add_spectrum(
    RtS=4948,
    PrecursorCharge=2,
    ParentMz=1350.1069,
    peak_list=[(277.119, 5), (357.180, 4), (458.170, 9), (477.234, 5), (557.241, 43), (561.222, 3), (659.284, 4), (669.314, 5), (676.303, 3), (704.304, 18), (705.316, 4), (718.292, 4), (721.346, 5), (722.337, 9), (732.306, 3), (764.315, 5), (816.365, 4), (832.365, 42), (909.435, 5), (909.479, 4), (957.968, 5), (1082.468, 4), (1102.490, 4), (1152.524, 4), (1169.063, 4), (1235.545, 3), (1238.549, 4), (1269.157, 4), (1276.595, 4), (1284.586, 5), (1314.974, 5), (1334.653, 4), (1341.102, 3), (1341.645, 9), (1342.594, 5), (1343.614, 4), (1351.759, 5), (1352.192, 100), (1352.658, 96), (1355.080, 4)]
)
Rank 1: C(+57.02)PEAVFQPSFLGMETAGIHETTYN
ID confidence: 90%
PTMs: carbamidomethylation on C1; Explained intensity: 28%; Bonds covered: 7 of 23; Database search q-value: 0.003; Neutral mass: 2698.199 Da; Cleavage: one end was not made by the enzyme
Explained peaks:
b4+	458.170
b5+	557.241
b6+	704.304
y6+	764.315
b7+	832.365
y11+	1235.545
b11+	1276.595
prec-H2O++	1341.102

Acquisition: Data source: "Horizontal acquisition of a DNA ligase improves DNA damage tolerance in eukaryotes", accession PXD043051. This sample is of Adineta vaga origin. Cleavage enzyme: trypsin. The data come from timsTOF Pro.